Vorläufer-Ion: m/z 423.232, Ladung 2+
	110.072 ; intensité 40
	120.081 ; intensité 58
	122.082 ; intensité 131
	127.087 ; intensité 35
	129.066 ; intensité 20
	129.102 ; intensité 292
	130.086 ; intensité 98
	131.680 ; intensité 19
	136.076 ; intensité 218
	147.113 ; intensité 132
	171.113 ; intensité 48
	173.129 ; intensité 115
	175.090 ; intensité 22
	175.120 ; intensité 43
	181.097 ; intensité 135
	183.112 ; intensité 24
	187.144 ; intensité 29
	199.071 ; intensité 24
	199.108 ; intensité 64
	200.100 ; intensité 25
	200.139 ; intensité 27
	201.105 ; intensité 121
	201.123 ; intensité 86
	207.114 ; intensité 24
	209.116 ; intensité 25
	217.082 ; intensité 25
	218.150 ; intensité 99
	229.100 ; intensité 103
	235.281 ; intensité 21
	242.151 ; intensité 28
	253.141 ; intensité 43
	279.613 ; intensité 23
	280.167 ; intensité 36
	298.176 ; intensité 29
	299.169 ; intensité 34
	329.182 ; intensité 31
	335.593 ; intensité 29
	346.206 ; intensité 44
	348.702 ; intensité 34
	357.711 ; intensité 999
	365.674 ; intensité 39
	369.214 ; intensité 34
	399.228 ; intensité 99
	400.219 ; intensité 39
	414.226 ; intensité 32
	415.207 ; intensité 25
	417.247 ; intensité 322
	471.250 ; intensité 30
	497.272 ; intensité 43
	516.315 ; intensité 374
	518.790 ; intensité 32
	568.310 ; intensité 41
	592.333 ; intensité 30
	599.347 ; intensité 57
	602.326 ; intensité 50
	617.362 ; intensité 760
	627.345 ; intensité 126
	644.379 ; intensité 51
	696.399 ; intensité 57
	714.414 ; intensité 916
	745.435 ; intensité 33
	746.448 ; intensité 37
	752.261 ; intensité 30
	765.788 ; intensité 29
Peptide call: MPTVAQAK (99%)
Mods: none
Calculated monoisotopic mass: 844.4477 Da
Matched intensity: 76%
Protein: Ras-like protein family member 12 (RASL12, Q9NYN1)
Residues: 232-239
Neutral mass: 844.449 Da
Residues whose order the peaks leave open: none
Labelled peaks:
	110.072 ; intensité 40 none
	120.081 ; intensité 58 none
	122.082 ; intensité 131 none
	127.087 ; intensité 35 none
	129.066 ; intensité 20 none
	129.102 ; intensité 292 y1-H2O
	130.086 ; intensité 98 y1-NH3
	131.680 ; intensité 19 none
	136.076 ; intensité 218 none
	147.113 ; intensité 132 y1
	171.113 ; intensité 48 VA internal
	173.129 ; intensité 115 none
	175.090 ; intensité 22 none
	175.120 ; intensité 43 none
	181.097 ; intensité 135 PT-H2O internal
	183.112 ; intensité 24 none
	187.144 ; intensité 29 none
	199.071 ; intensité 24 none
	199.108 ; intensité 64 PT internal
	200.100 ; intensité 25 none
	200.139 ; intensité 27 y2-H2O
	201.105 ; intensité 121 a2
	201.123 ; intensité 86 y2-NH3
	207.114 ; intensité 24 none
	209.116 ; intensité 25 none
	217.082 ; intensité 25 none
	218.150 ; intensité 99 y2
	229.100 ; intensité 103 b2
	235.281 ; intensité 21 none
	242.151 ; intensité 28 none
	253.141 ; intensité 43 none
	279.613 ; intensité 23 none
	280.167 ; intensité 36 PTV-H2O internal
	298.176 ; intensité 29 PTV internal
	299.169 ; intensité 34 VAQ internal
	329.182 ; intensité 31 y3-NH3
	335.593 ; intensité 29 none
	346.206 ; intensité 44 y3
	348.702 ; intensité 34 y7-H2O^2+
	357.711 ; intensité 999 y7^2+
	365.674 ; intensité 39 none
	369.214 ; intensité 34 PTVA internal
	399.228 ; intensité 99 none
	400.219 ; intensité 39 y4-NH3
	414.226 ; intensité 32 prec-H2O^2+
	415.207 ; intensité 25 none
	417.247 ; intensité 322 y4
	471.250 ; intensité 30 none
	497.272 ; intensité 43 PTVAQ internal
	516.315 ; intensité 374 y5
	518.790 ; intensité 32 none
	568.310 ; intensité 41 PTVAQA internal
	592.333 ; intensité 30 none
	599.347 ; intensité 57 y6-H2O
	602.326 ; intensité 50 none
	617.362 ; intensité 760 y6
	627.345 ; intensité 126 none
	644.379 ; intensité 51 none
	696.399 ; intensité 57 y7-H2O
	714.414 ; intensité 916 y7
	745.435 ; intensité 33 none
	746.448 ; intensité 37 none
	752.261 ; intensité 30 none
	765.788 ; intensité 29 none

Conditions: organism=Homo sapiens. Ions fragmented via HCD.